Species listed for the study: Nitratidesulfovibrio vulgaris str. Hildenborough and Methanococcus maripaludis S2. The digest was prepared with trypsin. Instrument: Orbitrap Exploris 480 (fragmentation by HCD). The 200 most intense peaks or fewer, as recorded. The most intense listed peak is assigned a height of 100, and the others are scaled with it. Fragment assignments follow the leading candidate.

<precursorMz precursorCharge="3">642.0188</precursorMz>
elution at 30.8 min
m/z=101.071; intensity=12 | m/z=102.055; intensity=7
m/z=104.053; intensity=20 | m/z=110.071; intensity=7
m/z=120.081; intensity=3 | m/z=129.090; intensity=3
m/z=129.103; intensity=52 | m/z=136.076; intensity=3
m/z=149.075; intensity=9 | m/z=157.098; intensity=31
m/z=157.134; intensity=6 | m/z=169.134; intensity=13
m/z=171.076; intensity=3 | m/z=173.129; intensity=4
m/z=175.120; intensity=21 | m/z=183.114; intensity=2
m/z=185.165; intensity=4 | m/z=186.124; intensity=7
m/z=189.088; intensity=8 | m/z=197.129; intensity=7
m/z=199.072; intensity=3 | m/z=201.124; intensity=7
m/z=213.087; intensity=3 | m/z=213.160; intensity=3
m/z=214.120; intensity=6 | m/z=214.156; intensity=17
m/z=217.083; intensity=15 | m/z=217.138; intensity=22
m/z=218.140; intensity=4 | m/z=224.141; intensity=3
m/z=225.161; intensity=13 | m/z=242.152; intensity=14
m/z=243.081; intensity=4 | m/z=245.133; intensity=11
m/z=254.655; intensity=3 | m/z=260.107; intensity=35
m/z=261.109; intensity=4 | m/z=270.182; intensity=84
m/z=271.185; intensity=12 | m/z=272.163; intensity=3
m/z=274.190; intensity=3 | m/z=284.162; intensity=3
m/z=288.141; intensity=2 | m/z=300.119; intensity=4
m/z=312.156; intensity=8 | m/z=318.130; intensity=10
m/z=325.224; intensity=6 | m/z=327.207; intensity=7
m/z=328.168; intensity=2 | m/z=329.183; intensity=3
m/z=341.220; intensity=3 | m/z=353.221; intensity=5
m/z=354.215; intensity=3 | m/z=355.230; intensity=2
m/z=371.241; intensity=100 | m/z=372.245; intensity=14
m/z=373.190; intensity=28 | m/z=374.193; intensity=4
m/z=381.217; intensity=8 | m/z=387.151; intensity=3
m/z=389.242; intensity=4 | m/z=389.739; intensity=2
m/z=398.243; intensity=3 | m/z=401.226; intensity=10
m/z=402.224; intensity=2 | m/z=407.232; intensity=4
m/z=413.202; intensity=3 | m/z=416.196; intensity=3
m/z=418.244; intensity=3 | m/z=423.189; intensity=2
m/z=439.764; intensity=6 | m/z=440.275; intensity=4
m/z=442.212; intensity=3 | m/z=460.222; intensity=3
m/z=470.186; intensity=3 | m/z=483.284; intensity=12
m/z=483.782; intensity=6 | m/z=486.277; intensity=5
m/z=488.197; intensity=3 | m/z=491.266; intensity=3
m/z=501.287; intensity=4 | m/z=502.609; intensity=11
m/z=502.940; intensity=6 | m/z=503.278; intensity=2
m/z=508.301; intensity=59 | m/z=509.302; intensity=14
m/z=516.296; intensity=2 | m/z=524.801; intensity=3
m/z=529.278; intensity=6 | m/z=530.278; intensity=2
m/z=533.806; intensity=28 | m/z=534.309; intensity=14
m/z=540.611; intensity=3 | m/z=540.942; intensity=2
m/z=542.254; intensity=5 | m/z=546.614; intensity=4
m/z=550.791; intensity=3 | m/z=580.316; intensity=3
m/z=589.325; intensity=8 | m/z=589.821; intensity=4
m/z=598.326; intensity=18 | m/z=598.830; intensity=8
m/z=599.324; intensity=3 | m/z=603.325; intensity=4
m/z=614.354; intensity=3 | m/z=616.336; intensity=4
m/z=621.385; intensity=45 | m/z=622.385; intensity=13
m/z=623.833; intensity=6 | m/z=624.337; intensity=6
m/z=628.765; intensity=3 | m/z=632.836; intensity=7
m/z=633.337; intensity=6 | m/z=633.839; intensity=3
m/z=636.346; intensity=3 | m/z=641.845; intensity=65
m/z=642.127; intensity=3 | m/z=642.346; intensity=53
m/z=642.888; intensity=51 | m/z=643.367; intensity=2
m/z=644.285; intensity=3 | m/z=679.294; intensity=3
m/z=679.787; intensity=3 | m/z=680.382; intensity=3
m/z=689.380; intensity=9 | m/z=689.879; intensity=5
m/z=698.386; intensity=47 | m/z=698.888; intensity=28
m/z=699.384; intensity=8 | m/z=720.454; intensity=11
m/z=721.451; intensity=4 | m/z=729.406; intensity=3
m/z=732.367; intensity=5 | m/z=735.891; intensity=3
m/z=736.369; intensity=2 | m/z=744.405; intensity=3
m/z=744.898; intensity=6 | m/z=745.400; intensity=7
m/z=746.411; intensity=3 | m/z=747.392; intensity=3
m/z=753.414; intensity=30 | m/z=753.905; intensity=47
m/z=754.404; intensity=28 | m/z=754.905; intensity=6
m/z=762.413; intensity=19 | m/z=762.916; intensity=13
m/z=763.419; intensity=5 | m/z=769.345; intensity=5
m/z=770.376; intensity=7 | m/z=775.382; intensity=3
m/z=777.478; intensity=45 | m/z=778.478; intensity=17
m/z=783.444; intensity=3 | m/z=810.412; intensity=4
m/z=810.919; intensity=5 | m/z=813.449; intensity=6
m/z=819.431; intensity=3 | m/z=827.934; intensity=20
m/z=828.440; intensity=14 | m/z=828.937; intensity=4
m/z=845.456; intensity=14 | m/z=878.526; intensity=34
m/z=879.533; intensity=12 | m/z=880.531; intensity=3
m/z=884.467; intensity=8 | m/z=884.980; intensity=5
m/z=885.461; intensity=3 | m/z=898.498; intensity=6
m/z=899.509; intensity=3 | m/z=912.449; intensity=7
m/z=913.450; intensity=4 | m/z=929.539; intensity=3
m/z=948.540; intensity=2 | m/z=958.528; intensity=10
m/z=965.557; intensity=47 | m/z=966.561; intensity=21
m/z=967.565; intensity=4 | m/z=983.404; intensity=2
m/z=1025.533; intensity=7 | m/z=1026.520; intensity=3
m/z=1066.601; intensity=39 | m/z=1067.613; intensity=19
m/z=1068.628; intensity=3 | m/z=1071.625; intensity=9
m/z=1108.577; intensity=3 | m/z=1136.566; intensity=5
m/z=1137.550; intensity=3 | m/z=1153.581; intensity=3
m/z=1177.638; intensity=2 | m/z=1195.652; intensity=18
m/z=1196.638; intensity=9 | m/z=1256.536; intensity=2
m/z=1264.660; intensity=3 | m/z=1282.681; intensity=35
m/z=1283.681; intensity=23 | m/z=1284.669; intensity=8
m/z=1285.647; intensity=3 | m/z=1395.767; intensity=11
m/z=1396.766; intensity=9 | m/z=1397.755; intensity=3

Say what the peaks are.
imm. Q: 101.071
imm. E: 102.055
imm. M: 104.053
imm. H: 110.071
a2: 129.103
b2: 157.098
internal PV-CO: 169.134
internal TS-H2O: 171.076
internal LS-CO: 173.129
y1: 175.120
internal LS-H2O: 183.114
internal VL-CO: 185.165
y3²⁺: 186.124
internal TS: 189.088
internal PV: 197.129
internal SE-H2O: 199.072
internal LS: 201.124
internal VL: 213.160
internal QL-CO: 214.156
internal SE: 217.083
internal LM-CO: 217.138
internal LM-CO isotope: 218.140
internal QL: 242.152
internal LM: 245.133
y4²⁺: 254.655
internal MQ: 260.107
internal MQ isotope: 261.109
b3: 270.182
b3 isotope: 271.185
y2: 274.190
internal SET-H2O: 300.119
internal SET: 318.130
internal QLS: 329.183
y3-NH3: 354.215
y3: 371.241
y3 isotope: 372.245
internal LMQ: 373.190
internal LMQ isotope: 374.193
y7²⁺: 389.242
b4: 401.226
y8²⁺: 439.764
internal MQLS: 460.222
y9²⁺: 483.284
y9²⁺ isotope: 483.782
internal LMQL: 486.277
a5: 501.287
y4: 508.301
y4 isotope: 509.302
y10-H2O²⁺: 524.801
b5: 529.278
b5 isotope: 530.278
y10²⁺: 533.806
y10²⁺ isotope: 534.309
y11-H2O²⁺: 589.325
y11²⁺: 598.326
y11²⁺ isotope: 598.830
y5: 621.385
y5 isotope: 622.385
y12-H2O²⁺: 632.836
y12-H2O²⁺ isotope: 633.337
y12-H2O²⁺ 2nd isotope: 633.839
p-NH3³⁺: 636.346
y13-H2O²⁺: 689.380
y13-H2O²⁺ isotope: 689.879
y13²⁺: 698.386
y13²⁺ isotope: 698.888
y13²⁺ 2nd isotope: 699.384
y6: 720.454
y6 isotope: 721.451
b7: 729.406
y14-H2O²⁺: 753.414
y14-NH3²⁺: 753.905
y14-NH3²⁺ isotope: 754.404
y14-NH3²⁺ 2nd isotope: 754.905
y14²⁺: 762.413
y14²⁺ isotope: 762.916
y14²⁺ 2nd isotope: 763.419
y7: 777.478
y7 isotope: 778.478
y15-NH3²⁺: 819.431
y15²⁺: 827.934
y15²⁺ isotope: 828.440
y15²⁺ 2nd isotope: 828.937
y8: 878.526
y8 isotope: 879.533
y8 2nd isotope: 880.531
y9-NH3: 948.540
y9: 965.557
y9 isotope: 966.561
y9 2nd isotope: 967.565
y10: 1066.601
y10 isotope: 1067.613
y11-H2O: 1177.638
y11: 1195.652
y12-H2O: 1264.660
y12: 1282.681
y12 isotope: 1283.681
b13-H2O: 1285.647
y13: 1395.767
y13 isotope: 1396.766

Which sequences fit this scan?
GVLMQLSETSTGVLHPVR
Chance of being right: 0.99

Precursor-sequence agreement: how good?
The deviation from the calculated m/z of 642.0155 is +5.1 ppm.